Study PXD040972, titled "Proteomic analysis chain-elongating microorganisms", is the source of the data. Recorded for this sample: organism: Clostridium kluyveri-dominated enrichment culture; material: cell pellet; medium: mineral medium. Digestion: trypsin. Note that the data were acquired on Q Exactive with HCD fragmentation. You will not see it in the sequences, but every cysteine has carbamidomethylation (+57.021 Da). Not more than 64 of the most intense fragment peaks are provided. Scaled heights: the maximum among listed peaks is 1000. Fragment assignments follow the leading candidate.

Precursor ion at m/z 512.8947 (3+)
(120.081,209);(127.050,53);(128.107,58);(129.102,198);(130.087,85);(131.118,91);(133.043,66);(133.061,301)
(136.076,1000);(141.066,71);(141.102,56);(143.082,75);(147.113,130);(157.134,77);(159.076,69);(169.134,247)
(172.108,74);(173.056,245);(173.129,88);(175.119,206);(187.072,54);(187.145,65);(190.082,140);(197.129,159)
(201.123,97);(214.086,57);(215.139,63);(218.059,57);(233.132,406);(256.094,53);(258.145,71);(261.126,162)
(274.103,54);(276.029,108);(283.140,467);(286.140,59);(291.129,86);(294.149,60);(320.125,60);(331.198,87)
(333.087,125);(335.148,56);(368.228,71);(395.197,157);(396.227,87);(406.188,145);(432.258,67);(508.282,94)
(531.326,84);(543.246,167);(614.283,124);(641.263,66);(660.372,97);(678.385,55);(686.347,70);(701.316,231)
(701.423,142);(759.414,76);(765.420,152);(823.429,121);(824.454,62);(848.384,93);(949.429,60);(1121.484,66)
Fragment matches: [(175.119, "y1"), (335.148, "y2"), (406.188, "y3"), (543.246, "y4"), (614.283, "y5"), (701.316, "y6"), (848.384, "y7"), (949.429, "y8"), (1121.484, "y10"), (641.263, "y11++"), (143.082, "b2"), (120.081, "Imm-F"), (133.043, "Imm-C(cam)")]
Shortlist:
1. AALCGDTFSAHACR (prob. 99%)
PTMs: only the fixed ones
Chemical formula: C62H97N21O21S2
Monoisotopic mass: 1535.6609 Da
Error: +0.9 ppm
Intensity explained: 19%
Cleavages seen: 11 of 13
Order not shown by the fragments: G5-D6